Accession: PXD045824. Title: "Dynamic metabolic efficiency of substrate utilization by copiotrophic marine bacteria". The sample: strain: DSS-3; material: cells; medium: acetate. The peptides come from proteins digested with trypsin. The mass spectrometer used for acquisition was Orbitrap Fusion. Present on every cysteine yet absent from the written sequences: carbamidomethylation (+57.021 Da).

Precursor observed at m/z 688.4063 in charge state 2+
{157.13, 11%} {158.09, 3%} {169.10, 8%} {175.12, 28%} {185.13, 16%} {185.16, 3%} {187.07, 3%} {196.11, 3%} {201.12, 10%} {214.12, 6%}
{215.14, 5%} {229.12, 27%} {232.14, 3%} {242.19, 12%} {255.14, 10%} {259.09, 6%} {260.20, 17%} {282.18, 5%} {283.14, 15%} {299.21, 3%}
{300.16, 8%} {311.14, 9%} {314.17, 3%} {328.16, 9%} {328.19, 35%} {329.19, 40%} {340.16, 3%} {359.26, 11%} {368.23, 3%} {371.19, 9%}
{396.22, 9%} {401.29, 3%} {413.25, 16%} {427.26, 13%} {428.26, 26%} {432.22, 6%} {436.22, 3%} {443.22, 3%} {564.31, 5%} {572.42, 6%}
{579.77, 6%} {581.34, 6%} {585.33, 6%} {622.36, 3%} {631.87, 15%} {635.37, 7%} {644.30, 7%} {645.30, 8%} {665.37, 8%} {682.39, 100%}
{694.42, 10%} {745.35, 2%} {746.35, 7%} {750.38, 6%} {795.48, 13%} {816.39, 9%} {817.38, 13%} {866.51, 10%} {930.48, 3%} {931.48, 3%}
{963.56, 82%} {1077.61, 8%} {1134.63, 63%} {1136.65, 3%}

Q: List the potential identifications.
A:
1) IKGNPALPPLAER, very strong, 99%

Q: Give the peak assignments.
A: {"175.12": "y1", "585.33": "y5", "682.39": "y6", "795.48": "y7", "866.51": "y8", "963.56": "y9", "1077.61": "y10", "1134.63": "y11", "631.87": "y12^2+", "242.19": "b2", "299.21": "b3", "413.25": "b4", "581.34": "b6", "694.42": "b7", "158.09": "y1-NH3", "665.37": "y6-NH3", "282.18": "b3-NH3", "396.22": "b4-NH3", "564.31": "b6-NH3", "157.13": "int(AL-CO)", "169.10": "int(PA)", "185.13": "int(AL)", "283.14": "int(NPA)", "300.16": "int(KGN)", "314.17": "int(LAE)", "340.16": "int(GNPA)"}

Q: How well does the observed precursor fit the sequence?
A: The theoretical m/z is 688.4064, which gives an error of -0.2 ppm.